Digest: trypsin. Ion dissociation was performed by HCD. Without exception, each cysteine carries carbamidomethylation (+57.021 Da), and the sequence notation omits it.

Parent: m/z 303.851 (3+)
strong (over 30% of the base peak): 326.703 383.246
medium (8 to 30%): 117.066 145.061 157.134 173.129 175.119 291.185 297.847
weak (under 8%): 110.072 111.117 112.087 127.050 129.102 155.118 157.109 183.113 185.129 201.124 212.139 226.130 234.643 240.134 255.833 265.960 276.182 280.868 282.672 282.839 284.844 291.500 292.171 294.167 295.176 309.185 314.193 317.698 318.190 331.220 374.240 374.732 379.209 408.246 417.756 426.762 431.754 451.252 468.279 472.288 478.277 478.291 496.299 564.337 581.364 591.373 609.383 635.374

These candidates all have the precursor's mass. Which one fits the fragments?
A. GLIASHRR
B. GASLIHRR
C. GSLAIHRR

The answer is C, GSLAIHRR.

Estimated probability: 99%
Fragment matches: 110.07 [immonium H], 112.09 [immonium R-17], 117.07 [a2], 127.05 [b2-18], 145.06 [b2], 157.11 [y1-18], 157.13 [int(LA-28)], 173.13 [int(SL-28)], 175.12 [y1], 183.11 [int(SL-18)], 185.13 [int(LA)], 201.12 [int(SL)], 226.13 [y3-17(2+)], 234.64 [y3(2+)], 240.13 [b3-18], 255.83 [y6(3+)], 282.67 [y4-17(2+)], 284.84 [y7(3+)], 291.19 [y4(2+)], 294.17 [int(HR)], 297.85 [prec-18(3+)], 314.19 [y2-17], 318.19 [y5-17(2+)], 326.70 [y5(2+)], 331.22 [y2], 374.73 [y6-17(2+)], 383.25 [y6(2+)], 417.76 [y7-18(2+)], 426.76 [y7(2+)], 451.25 [y3-17], 468.28 [y3], 478.29 [int(AIHR)], 564.34 [y4-17], 581.36 [y4], 635.37 [y5-17]